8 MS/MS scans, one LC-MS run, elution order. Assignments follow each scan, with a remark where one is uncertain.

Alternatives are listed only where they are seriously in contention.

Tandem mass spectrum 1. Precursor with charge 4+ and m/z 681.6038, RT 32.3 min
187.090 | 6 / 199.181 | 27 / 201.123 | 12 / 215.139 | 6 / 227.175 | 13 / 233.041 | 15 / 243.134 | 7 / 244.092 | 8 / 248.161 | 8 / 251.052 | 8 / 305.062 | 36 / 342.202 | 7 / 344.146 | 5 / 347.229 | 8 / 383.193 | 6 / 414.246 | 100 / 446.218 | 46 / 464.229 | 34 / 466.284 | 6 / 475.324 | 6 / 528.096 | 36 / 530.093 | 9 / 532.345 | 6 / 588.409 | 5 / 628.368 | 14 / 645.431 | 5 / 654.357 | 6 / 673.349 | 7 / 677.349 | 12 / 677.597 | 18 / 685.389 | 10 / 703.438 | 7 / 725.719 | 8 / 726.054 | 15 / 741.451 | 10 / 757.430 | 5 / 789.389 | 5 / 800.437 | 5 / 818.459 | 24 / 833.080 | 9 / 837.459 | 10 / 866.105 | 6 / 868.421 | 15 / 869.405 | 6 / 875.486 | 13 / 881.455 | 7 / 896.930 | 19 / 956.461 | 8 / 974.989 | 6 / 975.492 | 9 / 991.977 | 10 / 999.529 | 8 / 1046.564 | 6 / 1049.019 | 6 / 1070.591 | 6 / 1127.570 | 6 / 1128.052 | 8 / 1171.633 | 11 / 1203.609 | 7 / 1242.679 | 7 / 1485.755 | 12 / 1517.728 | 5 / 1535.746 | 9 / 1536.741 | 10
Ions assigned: 818.459 y7; 896.930 b17 2+; 677.597 prec-NH3 4+ iso1; 628.368 b6; 677.349 prec-NH3 4+; 991.977 y18 2+; 741.451 b7; 347.229 y3; 248.161 y2; 956.461 y17 2+; 703.438 y6; 475.324 y4; 466.284 y8 2+; 1046.564 y9; 588.409 y5
Sequence: KVLESAIANAEH(+57.02)NDGADIDDLKVTK [45%]; KVLESAIANAE(+57.02)HNDGADIDDLKVTK [10%]; KVLESAIANAEHND(+57.02)GADIDDLKVTK [10%]
Too few site-determining ions to place the modification firmly.

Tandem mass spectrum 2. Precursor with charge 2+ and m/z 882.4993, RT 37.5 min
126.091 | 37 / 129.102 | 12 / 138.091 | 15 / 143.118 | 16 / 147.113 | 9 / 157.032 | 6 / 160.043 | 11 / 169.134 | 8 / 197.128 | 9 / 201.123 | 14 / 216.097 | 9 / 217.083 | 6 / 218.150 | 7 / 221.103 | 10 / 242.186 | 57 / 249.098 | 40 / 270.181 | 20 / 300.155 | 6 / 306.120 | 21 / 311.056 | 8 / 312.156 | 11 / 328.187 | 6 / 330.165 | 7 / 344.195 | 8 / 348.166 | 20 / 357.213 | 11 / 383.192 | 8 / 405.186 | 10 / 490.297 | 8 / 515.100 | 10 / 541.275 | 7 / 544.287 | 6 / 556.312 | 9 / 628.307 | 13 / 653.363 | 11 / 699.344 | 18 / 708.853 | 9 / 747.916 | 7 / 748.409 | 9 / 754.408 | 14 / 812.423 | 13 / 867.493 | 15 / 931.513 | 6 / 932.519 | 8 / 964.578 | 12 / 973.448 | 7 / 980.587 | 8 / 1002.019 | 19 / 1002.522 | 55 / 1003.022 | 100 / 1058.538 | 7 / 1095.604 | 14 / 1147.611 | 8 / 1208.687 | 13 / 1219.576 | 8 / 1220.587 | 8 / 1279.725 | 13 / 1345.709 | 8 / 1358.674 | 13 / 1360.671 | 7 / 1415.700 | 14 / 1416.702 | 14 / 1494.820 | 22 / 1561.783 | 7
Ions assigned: 242.186 a2; 126.091 immonium K(ac)-NH3; 1494.820 y13; 270.181 b2; 143.118 a1; 867.493 y7; 1095.604 y9; 754.408 y6; 1279.725 y11; 1208.687 y10; 129.102 y1-H2O; 357.213 b3; 653.363 y5; 147.113 y1; 556.312 b5; 344.195 internal TNK; 490.297 y4; 980.587 y8; 747.916 y13 2+; 300.155 internal ALD
Sequence: K(+42.01)VSQALDILTYTNKK [90%]
Monoisotopic mass: 1762.9829 Da

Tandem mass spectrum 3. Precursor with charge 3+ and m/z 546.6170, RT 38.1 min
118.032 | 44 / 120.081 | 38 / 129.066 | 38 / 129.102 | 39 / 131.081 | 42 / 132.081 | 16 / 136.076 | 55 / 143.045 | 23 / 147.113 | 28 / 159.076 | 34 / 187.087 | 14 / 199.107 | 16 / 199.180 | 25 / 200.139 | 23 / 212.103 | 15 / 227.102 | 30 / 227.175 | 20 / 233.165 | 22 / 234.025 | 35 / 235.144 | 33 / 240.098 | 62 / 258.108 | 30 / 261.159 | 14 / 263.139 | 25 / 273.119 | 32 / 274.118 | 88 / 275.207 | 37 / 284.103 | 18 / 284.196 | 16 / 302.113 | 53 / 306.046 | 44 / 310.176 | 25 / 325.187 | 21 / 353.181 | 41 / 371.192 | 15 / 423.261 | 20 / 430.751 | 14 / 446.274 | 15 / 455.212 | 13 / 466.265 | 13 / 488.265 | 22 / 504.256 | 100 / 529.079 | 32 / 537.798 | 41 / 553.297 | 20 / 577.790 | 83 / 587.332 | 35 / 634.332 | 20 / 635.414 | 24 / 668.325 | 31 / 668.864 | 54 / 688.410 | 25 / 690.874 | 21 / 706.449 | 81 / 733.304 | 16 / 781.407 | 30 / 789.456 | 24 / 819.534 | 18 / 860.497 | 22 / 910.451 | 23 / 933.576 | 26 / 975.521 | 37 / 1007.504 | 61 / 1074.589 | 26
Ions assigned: 274.118 a2; 136.076 immonium Y; 668.864 y12 2+; 302.113 b2; 537.798 y10 2+; 975.521 y9; 587.332 y11 2+; 1074.589 y10; 688.410 y6; 789.456 y7; 488.265 y9 2+; 860.497 y8; 284.103 b2-H2O; 446.274 y4; 430.751 y8 2+
Sequence: DWYVVDATGK(+57.02)TLGR [75%]

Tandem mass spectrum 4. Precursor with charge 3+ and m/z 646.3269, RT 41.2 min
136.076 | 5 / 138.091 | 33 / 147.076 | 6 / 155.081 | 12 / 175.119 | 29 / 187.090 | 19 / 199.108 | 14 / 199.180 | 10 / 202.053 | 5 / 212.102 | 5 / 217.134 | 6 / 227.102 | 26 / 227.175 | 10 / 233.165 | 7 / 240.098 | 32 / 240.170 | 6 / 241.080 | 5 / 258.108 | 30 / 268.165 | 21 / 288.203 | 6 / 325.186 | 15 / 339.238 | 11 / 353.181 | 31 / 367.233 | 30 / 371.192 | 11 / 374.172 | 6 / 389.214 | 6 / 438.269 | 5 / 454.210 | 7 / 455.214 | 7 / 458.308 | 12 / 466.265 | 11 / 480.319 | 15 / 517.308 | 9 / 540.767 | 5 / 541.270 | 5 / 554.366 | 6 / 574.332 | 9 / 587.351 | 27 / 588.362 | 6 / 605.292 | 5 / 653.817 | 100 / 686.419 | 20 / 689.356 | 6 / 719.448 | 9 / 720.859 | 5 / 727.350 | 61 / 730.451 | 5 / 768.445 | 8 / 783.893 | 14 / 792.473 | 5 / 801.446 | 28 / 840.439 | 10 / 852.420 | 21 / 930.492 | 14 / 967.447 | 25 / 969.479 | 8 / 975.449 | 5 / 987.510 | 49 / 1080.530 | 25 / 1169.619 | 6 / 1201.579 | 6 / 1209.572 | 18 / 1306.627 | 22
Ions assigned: 653.817 y10 2+; 727.350 y11 2+; 240.098 b2-H2O; 353.181 b3-H2O; 258.108 b2; 175.119 y1; 227.102 internal PE; 967.447 y7; 1080.530 y8; 1306.627 y10; 852.420 y6; 1209.572 y9; 199.108 internal PE-CO; 783.893 y12 2+; 466.265 b4-H2O; 371.192 b3; 227.175 internal II; 199.180 internal II-CO; 840.439 y13 2+; 574.332 y4; 455.214 internal PEID; 389.214 y3; 374.172 internal FPE; 689.356 y5; 241.080 b2-NH3; 541.270 y8 2+ iso1; 605.292 y9 2+; 136.076 immonium Y; 540.767 y8 2+
Sequence: EQIIFPEIDYDK(+57.02)VDR [45%]; EQIIFPEIDYD(+57.02)KVDR [30%]
Too few site-determining ions to place the modification firmly.

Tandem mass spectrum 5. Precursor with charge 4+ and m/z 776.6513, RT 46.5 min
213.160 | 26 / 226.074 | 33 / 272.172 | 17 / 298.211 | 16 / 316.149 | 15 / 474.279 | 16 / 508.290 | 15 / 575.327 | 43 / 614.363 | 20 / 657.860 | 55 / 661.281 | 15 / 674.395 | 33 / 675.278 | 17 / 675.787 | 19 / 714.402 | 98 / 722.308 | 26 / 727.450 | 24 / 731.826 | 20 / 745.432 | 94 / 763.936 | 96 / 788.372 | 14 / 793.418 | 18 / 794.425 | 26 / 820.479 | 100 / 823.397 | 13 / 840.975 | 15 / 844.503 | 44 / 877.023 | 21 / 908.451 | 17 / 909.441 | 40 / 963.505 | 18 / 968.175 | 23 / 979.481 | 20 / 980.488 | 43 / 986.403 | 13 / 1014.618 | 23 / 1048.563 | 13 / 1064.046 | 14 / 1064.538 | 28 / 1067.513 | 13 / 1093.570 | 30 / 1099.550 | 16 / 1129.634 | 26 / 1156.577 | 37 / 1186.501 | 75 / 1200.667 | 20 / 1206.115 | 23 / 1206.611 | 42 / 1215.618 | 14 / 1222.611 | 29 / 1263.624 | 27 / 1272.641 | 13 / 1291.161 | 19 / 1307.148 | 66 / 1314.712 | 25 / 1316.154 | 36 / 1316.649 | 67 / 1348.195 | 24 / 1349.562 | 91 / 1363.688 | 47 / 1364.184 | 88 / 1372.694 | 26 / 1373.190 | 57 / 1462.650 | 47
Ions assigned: 820.479 y15 2+; 714.402 y13 2+; 763.936 y14 2+; 745.432 y7; 1349.562 b12; 1186.501 b11; 657.860 y12 2+; 1462.650 b13; 844.503 y8; 575.327 y5; 674.395 y6; 1129.634 y10; 213.160 internal IV; 1314.712 y12; 877.023 y16 2+; 731.826 b13 2+; 1200.667 y11; 474.279 y4; 316.149 internal VDT; 788.372 b14 2+
Sequence: AEYTPHVDTGDYIIVLNADK(+42.01)VAVTGNKR with an M+2 precursor [90%]
Monoisotopic mass: 3100.5829 Da

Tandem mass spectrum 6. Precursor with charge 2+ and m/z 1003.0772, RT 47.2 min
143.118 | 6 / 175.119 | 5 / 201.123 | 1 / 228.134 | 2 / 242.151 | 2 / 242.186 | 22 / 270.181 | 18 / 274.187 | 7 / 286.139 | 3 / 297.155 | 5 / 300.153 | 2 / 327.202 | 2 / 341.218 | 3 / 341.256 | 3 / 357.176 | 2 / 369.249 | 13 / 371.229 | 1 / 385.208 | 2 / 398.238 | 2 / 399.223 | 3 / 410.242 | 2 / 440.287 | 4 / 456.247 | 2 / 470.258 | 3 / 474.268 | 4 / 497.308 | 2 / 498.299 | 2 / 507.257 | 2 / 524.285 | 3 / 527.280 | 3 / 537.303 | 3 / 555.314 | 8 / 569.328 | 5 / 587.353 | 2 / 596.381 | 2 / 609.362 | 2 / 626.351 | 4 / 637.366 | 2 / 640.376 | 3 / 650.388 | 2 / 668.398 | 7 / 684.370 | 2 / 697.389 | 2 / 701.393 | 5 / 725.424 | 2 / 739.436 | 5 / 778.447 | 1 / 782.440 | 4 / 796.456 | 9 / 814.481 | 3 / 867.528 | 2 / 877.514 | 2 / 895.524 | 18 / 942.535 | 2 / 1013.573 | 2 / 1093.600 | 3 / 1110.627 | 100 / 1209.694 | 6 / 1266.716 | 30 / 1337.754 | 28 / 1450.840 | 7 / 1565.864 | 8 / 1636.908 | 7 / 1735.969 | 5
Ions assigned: 1110.627 y10; 1266.716 y12; 1337.754 y13; 242.186 a2; 895.524 b9; 270.181 b2; 369.249 b3; 796.456 b8; 555.314 b5; 1565.864 y15; 1450.840 y14; 668.398 b6; 1636.908 y16; 274.187 y2; 1209.694 y11; 143.118 a1; 739.436 b7; 1735.969 y17; 175.119 y1; 701.393 y6; 297.155 internal PAQ; 440.287 b4; 474.268 y4; 399.223 internal VADI; 286.139 internal VAD; 814.481 y7; 1093.600 y10-NH3; 524.285 internal PAQIN; 537.303 b5-H2O; 341.218 internal INI; 341.256 a3; 867.528 a9; 637.366 internal PAQINI; 877.514 b9-H2O; 942.535 y8; 650.388 b6-H2O; 410.242 internal PAQI; 385.208 internal VVAD; 300.153 internal ADI; 242.151 internal QI; 1013.573 y9; 587.353 y5; 228.134 internal IN; 684.370 y6-NH3; 357.176 internal DIAG; 778.447 b8-H2O
Sequence: K(+42.01)VVADIAGVPAQINIAEVR [90%]
Monoisotopic mass: 2004.1368 Da

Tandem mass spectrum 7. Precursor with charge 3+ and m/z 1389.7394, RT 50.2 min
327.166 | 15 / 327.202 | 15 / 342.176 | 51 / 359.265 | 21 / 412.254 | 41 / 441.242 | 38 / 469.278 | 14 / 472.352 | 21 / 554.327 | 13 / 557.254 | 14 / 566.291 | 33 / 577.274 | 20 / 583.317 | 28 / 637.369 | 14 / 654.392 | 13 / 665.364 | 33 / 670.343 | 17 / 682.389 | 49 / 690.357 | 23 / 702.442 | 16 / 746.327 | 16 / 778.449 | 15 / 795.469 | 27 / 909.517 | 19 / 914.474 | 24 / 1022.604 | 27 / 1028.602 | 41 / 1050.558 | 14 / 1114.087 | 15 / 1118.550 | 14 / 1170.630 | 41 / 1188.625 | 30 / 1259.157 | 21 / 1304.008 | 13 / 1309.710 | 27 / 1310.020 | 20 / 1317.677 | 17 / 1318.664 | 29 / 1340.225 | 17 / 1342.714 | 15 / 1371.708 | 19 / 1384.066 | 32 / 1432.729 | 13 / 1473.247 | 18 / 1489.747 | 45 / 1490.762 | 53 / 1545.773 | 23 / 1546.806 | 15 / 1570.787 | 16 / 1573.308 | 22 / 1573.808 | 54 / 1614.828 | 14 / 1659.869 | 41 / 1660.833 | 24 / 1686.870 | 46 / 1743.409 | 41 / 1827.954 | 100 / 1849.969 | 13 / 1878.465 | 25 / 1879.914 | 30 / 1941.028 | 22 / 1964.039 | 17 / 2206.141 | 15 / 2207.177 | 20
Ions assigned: 1827.954 y17; 1573.808 y29 2+ iso1; 1490.762 y13 iso1; 342.176 internal K(+42.01)GN; 682.389 b7; 1686.870 y31 2+; 1489.747 y13; 412.254 b4; 1743.409 y32 2+; 1028.602 y9; 1659.869 y15; 1170.630 b22 2+; 566.291 b6-NH3; 665.364 b7-NH3; 1384.066 prec-NH3 3+; 1188.625 y10; 583.317 b6; 1022.604 b10; 795.469 b8; 1878.465 y35 2+; 914.474 y17 2+; 1660.833 b32-NH3 2+; 690.357 internal PVDHQL; 1573.308 y29 2+; 1941.028 y18; 1259.157 y23 2+; 472.352 y4; 359.265 y3; 577.274 internal PVDHQ; 909.517 b9; 1473.247 y27 2+; 670.343 internal PTQTEI; 1317.677 y11; 702.442 y6; 327.166 internal PTQ; 1114.087 b21 2+; 2206.141 y20; 778.449 b8-NH3; 327.202 internal VK(+42.01)G; 469.278 b5; 557.254 internal PTQTE; 1849.969 y34 2+; 654.392 a7
Sequence: AAVK(+42.01)GNVINLSLGFSHPVDHQLPAGITAEC(+57.02)PTQTEIVLK [90%]
Monoisotopic mass: 4166.1834 Da

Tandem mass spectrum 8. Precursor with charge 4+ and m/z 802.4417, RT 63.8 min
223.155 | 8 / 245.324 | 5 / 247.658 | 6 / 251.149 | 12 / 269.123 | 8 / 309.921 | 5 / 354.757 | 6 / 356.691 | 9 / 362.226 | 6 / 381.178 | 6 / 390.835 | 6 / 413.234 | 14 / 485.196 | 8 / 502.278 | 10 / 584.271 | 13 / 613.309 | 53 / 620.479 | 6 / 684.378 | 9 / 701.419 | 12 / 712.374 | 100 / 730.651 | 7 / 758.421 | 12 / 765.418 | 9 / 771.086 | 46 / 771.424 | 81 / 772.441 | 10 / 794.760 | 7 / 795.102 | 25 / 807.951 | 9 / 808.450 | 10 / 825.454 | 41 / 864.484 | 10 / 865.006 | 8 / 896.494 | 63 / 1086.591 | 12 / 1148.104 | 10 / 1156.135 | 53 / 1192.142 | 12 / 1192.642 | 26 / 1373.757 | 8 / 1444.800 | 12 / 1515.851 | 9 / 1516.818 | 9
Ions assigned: 712.374 b6; 771.424 y22 3+ iso1; 896.494 b8; 1156.135 y22 2+; 613.309 b5; 771.086 y22 3+; 825.454 b7; 413.234 b7 2+; 758.421 y14 2+; 251.149 b2; 1444.800 y13; 701.419 y6; 864.484 y16 2+; 808.450 y15 2+ iso1; 1515.851 y14; 807.951 y15 2+; 684.378 a6; 356.691 b6 2+; 1373.757 y12; 223.155 a2; 269.123 internal PNG; 485.196 internal PNGSE; 794.760 y23 3+
Sequence: HIYAQVIAPNGSEVLVAASTVEK(+57.02)AIAEQLK [25%]; HIYAQVIAPNGSEVLVAASTVE(+57.02)KAIAEQLK [15%]
Too few site-determining ions to place the modification firmly.

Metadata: Sample conditions: method: data-dependent acquisition. The peptides result from digestion with trypsin. For these spectra the fragmentation method was HCD.